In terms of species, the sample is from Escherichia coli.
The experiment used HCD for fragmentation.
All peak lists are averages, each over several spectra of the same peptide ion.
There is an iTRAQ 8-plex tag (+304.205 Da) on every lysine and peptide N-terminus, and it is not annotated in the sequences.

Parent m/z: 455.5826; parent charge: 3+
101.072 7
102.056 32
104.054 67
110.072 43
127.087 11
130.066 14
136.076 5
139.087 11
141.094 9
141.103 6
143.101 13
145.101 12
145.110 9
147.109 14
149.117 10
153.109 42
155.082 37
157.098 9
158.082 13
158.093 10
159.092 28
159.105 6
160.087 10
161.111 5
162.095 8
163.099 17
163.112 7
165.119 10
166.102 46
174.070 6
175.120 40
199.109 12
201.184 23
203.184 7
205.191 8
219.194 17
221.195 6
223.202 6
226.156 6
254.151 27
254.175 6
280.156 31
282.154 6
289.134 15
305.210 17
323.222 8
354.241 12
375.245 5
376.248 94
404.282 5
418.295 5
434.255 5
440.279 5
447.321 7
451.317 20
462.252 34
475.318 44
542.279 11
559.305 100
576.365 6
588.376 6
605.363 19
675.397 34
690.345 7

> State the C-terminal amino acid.
Arginine, symbol R.

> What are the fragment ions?
m/z 175.120: y1+
m/z 462.252: y4+
m/z 559.305: y5+
m/z 280.156: y5++
m/z 690.345: y6+
m/z 376.248: b1+
m/z 475.318: b2+
m/z 675.397: b4+
m/z 158.093: y1-NH3+
m/z 289.134: y2-NH3+
m/z 542.279: y5-NH3+
m/z 447.321: a2+
m/z 576.365: a3+
m/z 127.087: internal-PG-CO
m/z 155.082: internal-PG
m/z 157.098: internal-GV
m/z 254.151: internal-PGV
m/z 102.056: immonium E
m/z 104.054: immonium M
m/z 305.210: whole tag

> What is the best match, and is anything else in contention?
{"AVEAMPGVMR": "secure, 99%"}